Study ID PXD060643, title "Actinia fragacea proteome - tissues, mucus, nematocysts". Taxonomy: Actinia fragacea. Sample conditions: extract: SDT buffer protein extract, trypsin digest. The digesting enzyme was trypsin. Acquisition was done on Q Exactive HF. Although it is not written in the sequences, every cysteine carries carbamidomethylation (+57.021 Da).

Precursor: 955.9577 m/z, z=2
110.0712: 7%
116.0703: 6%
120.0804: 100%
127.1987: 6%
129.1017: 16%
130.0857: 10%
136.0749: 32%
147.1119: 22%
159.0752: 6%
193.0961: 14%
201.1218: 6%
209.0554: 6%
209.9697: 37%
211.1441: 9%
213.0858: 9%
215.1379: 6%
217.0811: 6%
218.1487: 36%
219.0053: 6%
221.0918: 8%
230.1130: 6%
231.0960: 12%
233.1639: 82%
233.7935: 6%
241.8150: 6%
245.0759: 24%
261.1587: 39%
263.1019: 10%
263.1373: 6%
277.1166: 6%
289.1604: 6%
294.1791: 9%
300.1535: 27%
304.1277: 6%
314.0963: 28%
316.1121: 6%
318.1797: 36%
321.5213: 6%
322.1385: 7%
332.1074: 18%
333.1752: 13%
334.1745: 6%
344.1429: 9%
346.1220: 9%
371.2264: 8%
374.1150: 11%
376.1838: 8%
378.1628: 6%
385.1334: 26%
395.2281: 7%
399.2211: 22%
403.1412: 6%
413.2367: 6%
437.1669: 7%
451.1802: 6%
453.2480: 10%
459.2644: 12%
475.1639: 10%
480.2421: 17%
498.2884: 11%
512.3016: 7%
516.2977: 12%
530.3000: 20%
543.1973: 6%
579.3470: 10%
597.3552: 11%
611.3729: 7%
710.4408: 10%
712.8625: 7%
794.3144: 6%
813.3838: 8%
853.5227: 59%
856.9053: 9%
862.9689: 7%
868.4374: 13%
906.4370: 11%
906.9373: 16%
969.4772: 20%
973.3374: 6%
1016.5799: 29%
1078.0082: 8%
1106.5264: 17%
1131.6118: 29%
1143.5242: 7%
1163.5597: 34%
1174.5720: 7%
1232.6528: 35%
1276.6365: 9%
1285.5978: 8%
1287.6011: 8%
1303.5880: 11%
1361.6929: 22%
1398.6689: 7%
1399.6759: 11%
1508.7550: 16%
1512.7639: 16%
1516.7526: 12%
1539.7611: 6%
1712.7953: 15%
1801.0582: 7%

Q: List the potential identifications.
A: DESAFETDYPLLAAVNR
Confidence: near certain

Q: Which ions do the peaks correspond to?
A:
120.08: imm. F
853.52: y8
1232.65: y11
136.07: imm. Y
1016.58: y9
1131.61: y10
314.10: b3-H2O
385.13: b4-H2O
245.08: b2
1361.69: y12
530.30: y5
332.11: b3
1508.76: y13
459.26: y4
346.12: ETD internal
289.16: y2
378.16: FET internal
403.14: b4
217.08: a2

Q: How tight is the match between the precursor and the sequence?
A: The expected m/z is 955.9602, making the error -2.6 ppm.